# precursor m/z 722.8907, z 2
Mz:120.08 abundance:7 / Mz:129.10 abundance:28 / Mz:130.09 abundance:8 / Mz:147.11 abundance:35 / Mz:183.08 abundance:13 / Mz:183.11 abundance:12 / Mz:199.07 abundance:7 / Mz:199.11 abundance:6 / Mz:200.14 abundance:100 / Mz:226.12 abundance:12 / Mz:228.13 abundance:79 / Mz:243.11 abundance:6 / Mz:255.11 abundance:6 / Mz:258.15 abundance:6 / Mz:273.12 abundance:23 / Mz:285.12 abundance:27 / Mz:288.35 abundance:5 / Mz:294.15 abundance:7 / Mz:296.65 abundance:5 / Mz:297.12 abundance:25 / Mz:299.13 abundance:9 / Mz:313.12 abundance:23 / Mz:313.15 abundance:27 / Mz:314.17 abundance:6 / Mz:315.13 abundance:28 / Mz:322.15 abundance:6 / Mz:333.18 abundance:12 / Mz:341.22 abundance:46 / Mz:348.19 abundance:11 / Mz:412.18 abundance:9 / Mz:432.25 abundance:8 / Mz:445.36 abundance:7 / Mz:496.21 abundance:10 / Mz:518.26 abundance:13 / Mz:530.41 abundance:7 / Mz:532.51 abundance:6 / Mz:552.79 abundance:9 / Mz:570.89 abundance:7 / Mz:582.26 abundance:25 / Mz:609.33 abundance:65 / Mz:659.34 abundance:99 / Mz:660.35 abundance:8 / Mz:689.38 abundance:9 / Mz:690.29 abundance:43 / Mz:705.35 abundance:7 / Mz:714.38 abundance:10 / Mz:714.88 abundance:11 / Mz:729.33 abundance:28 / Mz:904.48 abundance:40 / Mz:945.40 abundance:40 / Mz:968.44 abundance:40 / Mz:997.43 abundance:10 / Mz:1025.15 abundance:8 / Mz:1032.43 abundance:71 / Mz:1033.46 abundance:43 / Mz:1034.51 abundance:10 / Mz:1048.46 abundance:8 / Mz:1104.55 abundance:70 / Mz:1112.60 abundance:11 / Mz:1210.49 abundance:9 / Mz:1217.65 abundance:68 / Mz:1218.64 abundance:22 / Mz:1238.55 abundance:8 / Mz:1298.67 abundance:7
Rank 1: NILAESQKEVGEK
Assignment confidence: almost certain
Other contenders: none
PTMs: none
Molecular formula: C61H105N17O23
Calculated mass: 1443.7569 Da
Precursor error: +6.9 ppm
Bond coverage: 7 of 12
Taxon: Homo sapiens
Observed mass: 1443.767 Da
Marked peaks:
129.10 y1-H2O
130.09 y1-NH3
147.11 y1
200.14 a2
228.13 b2
258.15 y2-H2O
314.17 int. LAE
333.18 y3
341.22 b3
432.25 y4
552.79 y10++
609.33 y11++
689.38 y6
714.38 p-NH3++
714.88 p-NH3++ isotope
904.48 y8
1104.55 y10
1112.60 b10
1217.65 y11
1298.67 b12

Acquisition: The sample was prepared from Homo sapiens. The digest was prepared with trypsin. Fragmented by HCD.